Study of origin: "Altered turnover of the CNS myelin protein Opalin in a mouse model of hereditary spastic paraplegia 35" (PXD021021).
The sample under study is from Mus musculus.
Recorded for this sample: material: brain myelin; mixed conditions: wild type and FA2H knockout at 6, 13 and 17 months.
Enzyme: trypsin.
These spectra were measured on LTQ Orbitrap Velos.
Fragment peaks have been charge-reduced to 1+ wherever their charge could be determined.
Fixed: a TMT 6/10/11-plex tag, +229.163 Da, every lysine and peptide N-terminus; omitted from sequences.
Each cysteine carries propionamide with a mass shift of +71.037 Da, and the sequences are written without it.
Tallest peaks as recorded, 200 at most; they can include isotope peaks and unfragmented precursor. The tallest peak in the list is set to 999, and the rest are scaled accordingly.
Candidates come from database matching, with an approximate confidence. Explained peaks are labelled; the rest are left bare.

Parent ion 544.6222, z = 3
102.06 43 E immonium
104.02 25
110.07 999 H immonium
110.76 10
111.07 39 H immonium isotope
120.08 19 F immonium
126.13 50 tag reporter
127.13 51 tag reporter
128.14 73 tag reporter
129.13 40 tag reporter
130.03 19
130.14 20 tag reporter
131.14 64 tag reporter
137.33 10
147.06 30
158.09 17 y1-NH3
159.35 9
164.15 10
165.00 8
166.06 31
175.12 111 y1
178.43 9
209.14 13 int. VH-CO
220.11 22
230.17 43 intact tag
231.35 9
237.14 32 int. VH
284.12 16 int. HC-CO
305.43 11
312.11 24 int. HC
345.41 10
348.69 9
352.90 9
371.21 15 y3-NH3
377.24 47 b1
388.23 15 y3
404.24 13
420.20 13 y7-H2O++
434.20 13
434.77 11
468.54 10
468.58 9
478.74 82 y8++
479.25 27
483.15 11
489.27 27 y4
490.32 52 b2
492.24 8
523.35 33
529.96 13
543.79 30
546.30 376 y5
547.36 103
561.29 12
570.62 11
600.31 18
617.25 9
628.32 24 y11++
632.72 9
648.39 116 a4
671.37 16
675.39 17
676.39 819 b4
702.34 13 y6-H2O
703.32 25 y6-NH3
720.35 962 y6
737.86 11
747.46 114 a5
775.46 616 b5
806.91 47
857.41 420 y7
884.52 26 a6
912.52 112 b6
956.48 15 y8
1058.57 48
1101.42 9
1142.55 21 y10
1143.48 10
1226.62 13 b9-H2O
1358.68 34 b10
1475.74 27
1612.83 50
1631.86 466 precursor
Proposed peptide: FLGEVHCGTNVR, very strong, 99%
Molecular formula: C68[13C]4H115N20[15N]O20S
Precursor error: -0.3 ppm
Share of listed intensity explained: 88%
Bonds covered: 10 of 11
Protein: Protein-arginine deiminase type-2 (Padi2, Q08642)
Location: 649-660
Protein's organism: Mus musculus
Order not fixed by the main ion series: G3-E4